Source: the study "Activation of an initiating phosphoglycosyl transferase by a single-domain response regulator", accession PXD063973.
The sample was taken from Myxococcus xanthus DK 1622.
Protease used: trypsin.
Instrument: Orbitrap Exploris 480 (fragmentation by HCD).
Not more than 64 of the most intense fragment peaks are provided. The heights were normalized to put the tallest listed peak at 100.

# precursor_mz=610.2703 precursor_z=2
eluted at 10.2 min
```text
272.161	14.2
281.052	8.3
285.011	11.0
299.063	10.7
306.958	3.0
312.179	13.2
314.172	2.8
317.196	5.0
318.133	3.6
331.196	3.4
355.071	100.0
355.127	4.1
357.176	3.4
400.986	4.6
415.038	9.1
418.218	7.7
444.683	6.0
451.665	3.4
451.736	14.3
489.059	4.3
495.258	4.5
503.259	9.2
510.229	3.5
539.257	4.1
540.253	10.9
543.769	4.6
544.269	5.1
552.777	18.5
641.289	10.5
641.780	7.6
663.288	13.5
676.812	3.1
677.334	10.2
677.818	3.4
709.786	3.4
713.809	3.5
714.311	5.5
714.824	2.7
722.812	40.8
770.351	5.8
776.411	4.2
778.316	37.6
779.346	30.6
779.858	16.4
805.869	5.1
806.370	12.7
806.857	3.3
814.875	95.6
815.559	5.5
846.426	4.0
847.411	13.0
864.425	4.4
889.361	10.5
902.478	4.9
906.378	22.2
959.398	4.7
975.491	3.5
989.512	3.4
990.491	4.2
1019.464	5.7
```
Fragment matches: 778.32 [y7], 906.38 [y8], 663.29 [y6], 889.36 [y8-NH3], 503.26 [y5], 444.68 [y8-H2O(2+)], 1019.46 [y9], 317.20 [y3], 510.23 [y9(2+)], 314.17 [b3]
Proposed sequence: EALQDC[Carbamidomethyl]GEAAR
Certainty: 0.99
Chemical formula: C47H78N16O20S
Calculated monoisotopic mass: 1218.5299 Da
Mass error: -3.2 ppm
Backbone bonds with an ion: 6 of 10
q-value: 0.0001
Protein match: Uncharacterized protein (MXAN_0804, Q1DE56)
Position in protein: 394-404
Species: Myxococcus xanthus
Observed mass: 1218.526 Da
Residues whose order the peaks leave open: E1-A2, G7-E8, A9-R11